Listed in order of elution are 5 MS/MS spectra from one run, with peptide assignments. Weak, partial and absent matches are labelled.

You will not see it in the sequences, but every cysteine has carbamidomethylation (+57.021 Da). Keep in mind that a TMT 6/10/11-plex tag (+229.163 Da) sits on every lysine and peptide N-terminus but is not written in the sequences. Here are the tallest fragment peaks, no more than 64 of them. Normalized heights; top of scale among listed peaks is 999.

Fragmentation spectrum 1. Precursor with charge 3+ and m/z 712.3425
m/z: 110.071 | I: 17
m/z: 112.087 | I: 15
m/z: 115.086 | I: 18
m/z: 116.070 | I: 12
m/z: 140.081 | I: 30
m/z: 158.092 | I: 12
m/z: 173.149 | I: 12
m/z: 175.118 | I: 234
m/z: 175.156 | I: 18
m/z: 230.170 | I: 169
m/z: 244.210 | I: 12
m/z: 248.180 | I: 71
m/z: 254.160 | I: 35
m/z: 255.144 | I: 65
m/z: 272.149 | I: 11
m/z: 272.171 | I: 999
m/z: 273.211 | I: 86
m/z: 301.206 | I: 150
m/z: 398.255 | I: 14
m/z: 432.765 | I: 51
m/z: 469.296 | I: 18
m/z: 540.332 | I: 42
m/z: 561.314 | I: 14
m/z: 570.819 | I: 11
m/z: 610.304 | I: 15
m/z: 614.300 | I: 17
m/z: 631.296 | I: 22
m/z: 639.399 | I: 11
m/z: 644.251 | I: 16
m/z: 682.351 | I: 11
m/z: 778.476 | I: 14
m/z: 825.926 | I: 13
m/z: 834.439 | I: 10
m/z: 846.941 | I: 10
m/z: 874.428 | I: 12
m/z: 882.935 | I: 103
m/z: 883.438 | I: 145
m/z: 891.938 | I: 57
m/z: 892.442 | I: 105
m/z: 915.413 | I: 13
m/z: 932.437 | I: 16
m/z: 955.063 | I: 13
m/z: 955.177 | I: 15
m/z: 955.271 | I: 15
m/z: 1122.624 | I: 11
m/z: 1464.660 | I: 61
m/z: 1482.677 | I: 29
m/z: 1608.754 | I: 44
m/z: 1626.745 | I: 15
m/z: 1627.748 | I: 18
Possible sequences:
* APAAVRS[Phospho]QEPSESGADPR at M+1, good
Bonds covered: 8 of 17; Precursor neutral mass: 2134.006 Da (M+1 peak)
Matched peaks: 175.118 -> y1; 272.171 -> y2; 915.413 -> y9; 301.206 -> b1; 398.255 -> b2; 469.296 -> b3; 540.332 -> b4; 639.399 -> b5; 610.304 -> b9(2+); 158.092 -> y1-NH3; 254.160 -> y2-H2O; 255.144 -> y2-NH3; 778.476 -> b6-NH3; 432.765 -> b7-H3PO4(2+); 561.314 -> b9-H3PO4(2+); 882.935 -> b16-H3PO4(2+); 273.211 -> a1; 112.087 -> imm. R-NH3; 230.170 -> cleaved tag; 883.438 -> b16-H3PO4(2+) 13C

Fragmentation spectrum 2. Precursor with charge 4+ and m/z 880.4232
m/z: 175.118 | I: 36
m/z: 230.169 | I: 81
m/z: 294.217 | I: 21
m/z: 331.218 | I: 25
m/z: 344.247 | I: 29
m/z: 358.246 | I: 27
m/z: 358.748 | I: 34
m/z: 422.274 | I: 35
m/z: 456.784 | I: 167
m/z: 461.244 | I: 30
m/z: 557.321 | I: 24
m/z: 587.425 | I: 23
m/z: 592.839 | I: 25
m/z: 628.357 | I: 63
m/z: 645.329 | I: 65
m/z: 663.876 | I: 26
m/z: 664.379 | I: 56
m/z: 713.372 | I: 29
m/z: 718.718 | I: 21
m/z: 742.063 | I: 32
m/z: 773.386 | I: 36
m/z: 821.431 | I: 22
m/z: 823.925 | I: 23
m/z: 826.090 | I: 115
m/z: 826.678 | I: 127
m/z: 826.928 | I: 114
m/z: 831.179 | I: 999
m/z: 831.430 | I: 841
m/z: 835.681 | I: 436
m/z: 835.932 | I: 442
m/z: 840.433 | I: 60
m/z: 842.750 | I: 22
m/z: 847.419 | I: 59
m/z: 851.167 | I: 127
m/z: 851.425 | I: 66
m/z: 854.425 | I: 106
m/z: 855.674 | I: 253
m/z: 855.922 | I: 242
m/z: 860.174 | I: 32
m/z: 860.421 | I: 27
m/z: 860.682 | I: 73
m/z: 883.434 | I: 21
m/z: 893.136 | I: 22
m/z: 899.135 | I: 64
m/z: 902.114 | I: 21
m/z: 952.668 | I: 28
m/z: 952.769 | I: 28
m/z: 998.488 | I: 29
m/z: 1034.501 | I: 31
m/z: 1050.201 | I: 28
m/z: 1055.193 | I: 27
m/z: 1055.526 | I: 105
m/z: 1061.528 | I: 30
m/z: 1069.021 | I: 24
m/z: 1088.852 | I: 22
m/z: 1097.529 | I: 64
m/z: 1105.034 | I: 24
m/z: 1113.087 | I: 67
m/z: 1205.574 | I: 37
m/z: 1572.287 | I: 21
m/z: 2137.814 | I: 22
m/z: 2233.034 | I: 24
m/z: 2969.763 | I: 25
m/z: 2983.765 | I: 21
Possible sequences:
* KQQS[Phospho]GGSAAAATDRPQASAPS[Phospho]ASGAPSGAASR at M+2, tentative
* KQQS[Phospho]GGSAAAATDRPQAS[Phospho]APSASGAPSGAASR at M+2, speculative
The site of the modification is ambiguous.
Precursor neutral mass: 3517.664 Da (M+2 peak)
Matched peaks, taking the likeliest candidate: 175.118 -> y1; 461.244 -> y5; 645.329 -> y7; 773.386 -> y9; 860.421 -> y10; 587.425 -> b1; 294.217 -> b1(2+); 358.246 -> b2(2+); 422.274 -> b3(2+); 1097.529 -> y13-H3PO4; 854.425 -> y19-H3PO4(2+); 1069.021 -> y24-H3PO4(2+); 456.784 -> b4-H3PO4(2+); 557.321 -> b7-H3PO4(2+); 592.839 -> b8-H3PO4(2+); 628.357 -> b9-H3PO4(2+); 663.876 -> b10-H3PO4(2+); 847.419 -> b13-H2O(2+); 230.169 -> cleaved tag; 358.748 -> b2(2+) 13C; 664.379 -> b10-H3PO4(2+) 13C

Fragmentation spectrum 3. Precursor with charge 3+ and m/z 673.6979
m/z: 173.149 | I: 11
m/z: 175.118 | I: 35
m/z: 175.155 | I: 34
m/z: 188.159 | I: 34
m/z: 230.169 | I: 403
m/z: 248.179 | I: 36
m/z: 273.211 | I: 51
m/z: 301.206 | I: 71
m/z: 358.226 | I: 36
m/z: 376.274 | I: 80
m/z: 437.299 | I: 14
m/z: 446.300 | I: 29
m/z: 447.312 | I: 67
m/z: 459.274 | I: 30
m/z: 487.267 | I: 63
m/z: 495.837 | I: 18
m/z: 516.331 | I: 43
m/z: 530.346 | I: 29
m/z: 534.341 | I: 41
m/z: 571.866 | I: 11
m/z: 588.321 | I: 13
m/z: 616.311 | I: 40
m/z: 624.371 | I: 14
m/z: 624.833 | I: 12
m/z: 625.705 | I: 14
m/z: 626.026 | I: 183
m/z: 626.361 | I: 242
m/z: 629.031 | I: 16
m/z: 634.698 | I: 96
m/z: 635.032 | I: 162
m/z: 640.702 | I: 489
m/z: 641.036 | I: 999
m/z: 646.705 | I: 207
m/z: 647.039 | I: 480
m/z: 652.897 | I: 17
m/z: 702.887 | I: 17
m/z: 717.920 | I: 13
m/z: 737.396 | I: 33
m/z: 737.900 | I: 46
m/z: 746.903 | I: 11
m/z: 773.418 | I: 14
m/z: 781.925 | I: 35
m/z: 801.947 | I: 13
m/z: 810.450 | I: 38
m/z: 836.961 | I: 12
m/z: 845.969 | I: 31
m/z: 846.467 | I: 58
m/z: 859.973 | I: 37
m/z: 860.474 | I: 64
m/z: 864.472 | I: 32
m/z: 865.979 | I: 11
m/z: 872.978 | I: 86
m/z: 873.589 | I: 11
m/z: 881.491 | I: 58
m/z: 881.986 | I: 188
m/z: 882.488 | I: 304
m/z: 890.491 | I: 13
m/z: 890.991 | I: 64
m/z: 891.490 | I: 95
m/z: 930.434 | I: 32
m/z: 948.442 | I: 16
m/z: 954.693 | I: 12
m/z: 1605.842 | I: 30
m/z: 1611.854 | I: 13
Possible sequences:
* AGEEGSTSVKS[Phospho]AK at M+1, fair
* AGEEGSTS[Phospho]VKSAK at M+1, speculative
The site of the modification is ambiguous.
Precursor neutral mass: 2018.072 Da (M+1 peak)
Matched peaks, taking the likeliest candidate: 376.274 -> y1; 447.312 -> y2; 301.206 -> b1; 358.226 -> b2; 487.267 -> b3; 616.311 -> b4; 948.442 -> b8; 702.887 -> b10(2+); 516.331 -> y3-H3PO4; 873.589 -> y4-H3PO4; 437.299 -> y4-H3PO4(2+); 530.346 -> y6-H3PO4(2+); 652.897 -> y9-H3PO4(2+); 810.450 -> y12-H3PO4(2+); 930.434 -> b8-H2O; 737.396 -> b11-H3PO4(2+); 273.211 -> a1; 459.274 -> a3; 640.702 -> precursor-H3PO4(3+); 230.169 -> cleaved tag; 641.036 -> precursor-H3PO4(3+) 13C; 737.900 -> b11-H3PO4(2+) 13C

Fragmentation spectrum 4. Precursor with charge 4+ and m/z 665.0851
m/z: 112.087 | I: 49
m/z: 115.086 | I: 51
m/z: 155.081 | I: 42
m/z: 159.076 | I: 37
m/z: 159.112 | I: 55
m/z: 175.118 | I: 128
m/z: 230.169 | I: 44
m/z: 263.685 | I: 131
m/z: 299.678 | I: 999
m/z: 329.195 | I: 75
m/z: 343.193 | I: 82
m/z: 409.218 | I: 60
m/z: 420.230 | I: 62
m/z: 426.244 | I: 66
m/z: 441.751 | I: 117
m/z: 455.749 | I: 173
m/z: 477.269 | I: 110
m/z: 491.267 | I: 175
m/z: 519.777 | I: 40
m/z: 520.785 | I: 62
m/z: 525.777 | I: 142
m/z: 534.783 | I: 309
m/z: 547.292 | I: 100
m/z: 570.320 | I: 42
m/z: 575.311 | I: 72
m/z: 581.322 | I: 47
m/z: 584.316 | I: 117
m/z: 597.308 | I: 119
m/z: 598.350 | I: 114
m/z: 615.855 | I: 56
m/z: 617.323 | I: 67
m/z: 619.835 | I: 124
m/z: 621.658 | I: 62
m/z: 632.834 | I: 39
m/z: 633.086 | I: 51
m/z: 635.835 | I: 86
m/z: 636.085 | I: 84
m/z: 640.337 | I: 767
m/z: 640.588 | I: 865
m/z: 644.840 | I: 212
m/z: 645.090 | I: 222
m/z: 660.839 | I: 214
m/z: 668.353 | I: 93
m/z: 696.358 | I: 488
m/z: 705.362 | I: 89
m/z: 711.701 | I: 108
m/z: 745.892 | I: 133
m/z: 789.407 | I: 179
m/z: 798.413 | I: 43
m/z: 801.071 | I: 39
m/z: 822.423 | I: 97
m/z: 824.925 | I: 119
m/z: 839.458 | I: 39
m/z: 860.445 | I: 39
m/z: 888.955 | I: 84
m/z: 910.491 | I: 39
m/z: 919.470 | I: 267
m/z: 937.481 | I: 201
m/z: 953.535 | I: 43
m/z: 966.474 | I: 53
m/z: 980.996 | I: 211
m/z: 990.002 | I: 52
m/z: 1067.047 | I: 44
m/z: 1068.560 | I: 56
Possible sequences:
* RPDSPGAASVASS[Phospho]ARPGSVGGGPPGR at M+1, tentative
* RPDSPGAASVASSARPGS[Phospho]VGGGPPGR at M+1, speculative
* RPDSPGAASVAS[Phospho]SARPGSVGGGPPGR at M+1, speculative
The site of the modification is ambiguous.
Precursor neutral mass: 2656.311 Da (M+1 peak)
Matched peaks, taking the likeliest candidate: 175.118 -> y1; 329.195 -> y3; 426.244 -> y4; 597.308 -> y7; 937.481 -> y11; 547.292 -> y12(2+); 598.350 -> b3; 299.678 -> b3(2+); 343.193 -> b4(2+); 839.458 -> b6; 420.230 -> b6(2+); 910.491 -> b7; 455.749 -> b7(2+); 491.267 -> b8(2+); 1068.560 -> b9; 534.783 -> b9(2+); 584.316 -> b10(2+); 619.835 -> b11(2+); 409.218 -> y4-NH3; 919.470 -> y11-H2O; 617.323 -> y14-H3PO4(2+); 660.839 -> y15-H3PO4(2+); 696.358 -> y16-H3PO4(2+); 745.892 -> y17-H3PO4(2+); 789.407 -> y18-H3PO4(2+); 824.925 -> y19-H3PO4(2+); 860.445 -> y20-H3PO4(2+); 888.955 -> y21-H3PO4(2+); 980.996 -> y23-H3PO4(2+); 581.322 -> b3-NH3; 668.353 -> b4-NH3; 822.423 -> b6-NH3; 525.777 -> b9-H2O(2+); 575.311 -> b10-H2O(2+); 1067.047 -> b22-H3PO4(2+); 640.337 -> precursor-H3PO4(4+); 155.081 -> internal PG; 159.076 -> internal AS; 112.087 -> imm. R-NH3; 230.169 -> cleaved tag; 640.588 -> precursor-H3PO4(4+) 13C

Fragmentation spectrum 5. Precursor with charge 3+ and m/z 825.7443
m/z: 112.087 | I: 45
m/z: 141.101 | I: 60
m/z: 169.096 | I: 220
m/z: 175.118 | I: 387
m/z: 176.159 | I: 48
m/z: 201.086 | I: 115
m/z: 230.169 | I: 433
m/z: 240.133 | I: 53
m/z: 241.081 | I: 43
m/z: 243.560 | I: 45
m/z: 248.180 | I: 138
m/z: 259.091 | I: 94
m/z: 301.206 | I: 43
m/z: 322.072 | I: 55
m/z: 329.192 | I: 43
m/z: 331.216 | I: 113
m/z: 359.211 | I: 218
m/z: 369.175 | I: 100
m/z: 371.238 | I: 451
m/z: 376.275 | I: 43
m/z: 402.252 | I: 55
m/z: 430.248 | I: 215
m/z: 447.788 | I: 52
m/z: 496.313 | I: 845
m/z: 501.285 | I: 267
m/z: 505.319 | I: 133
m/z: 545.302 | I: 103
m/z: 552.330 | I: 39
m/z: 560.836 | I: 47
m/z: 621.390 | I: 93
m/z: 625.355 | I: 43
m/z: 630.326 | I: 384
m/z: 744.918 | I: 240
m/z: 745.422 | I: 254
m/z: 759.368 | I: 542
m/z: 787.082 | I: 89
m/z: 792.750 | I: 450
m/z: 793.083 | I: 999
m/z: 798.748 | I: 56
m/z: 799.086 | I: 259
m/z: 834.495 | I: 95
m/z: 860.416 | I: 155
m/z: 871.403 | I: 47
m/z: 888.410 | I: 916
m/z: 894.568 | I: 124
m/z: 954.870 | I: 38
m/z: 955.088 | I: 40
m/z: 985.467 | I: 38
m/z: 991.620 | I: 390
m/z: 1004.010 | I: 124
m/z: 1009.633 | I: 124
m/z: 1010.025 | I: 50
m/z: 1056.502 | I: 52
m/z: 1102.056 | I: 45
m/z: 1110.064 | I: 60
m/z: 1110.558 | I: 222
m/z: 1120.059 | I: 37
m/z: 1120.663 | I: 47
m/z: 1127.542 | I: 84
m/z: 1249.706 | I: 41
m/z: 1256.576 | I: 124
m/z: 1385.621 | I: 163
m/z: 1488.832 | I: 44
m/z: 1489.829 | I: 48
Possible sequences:
* EAAEEEPAAEEPPKS[Phospho]PVR at M+1, firm
Bonds covered: 13 of 17; Precursor neutral mass: 2474.211 Da (M+1 peak)
Matched peaks: 175.118 -> y1; 371.238 -> y3; 545.302 -> y7(2+); 359.211 -> b1; 430.248 -> b2; 501.285 -> b3; 630.326 -> b4; 759.368 -> b5; 888.410 -> b6; 985.467 -> b7; 1056.502 -> b8; 1127.542 -> b9; 1256.576 -> b10; 1385.621 -> b11; 894.568 -> y6-H3PO4; 447.788 -> y6-H3PO4(2+); 991.620 -> y7-H3PO4; 496.313 -> y7-H3PO4(2+); 1120.663 -> y8-H3PO4; 560.836 -> y8-H3PO4(2+); 1249.706 -> y9-H3PO4; 625.355 -> y9-H3PO4(2+); 1488.832 -> y12-H3PO4; 744.918 -> y12-H3PO4(2+); 331.216 -> a1; 402.252 -> a2; 860.416 -> a6; 792.750 -> precursor-H3PO4(3+); 141.101 -> internal PA-CO; 169.096 -> internal PA; 201.086 -> internal AE; 240.133 -> internal PAA; 241.081 -> internal EE-H2O; 259.091 -> internal EE; 369.175 -> internal EPAA; 112.087 -> imm. R-NH3; 230.169 -> cleaved tag; 745.422 -> y12-H3PO4(2+) 13C; 793.083 -> precursor-H3PO4(3+) 13C; 1489.829 -> y12-H3PO4 13C

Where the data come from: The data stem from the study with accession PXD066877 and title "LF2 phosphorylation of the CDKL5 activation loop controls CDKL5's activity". The sample material stems from Chlamydomonas reinhardtii. Recorded for this sample: method: TMT 6-plex, Q Exactive Plus. Protein digestion was performed with trypsin. Tandem mass spectra were obtained by HCD.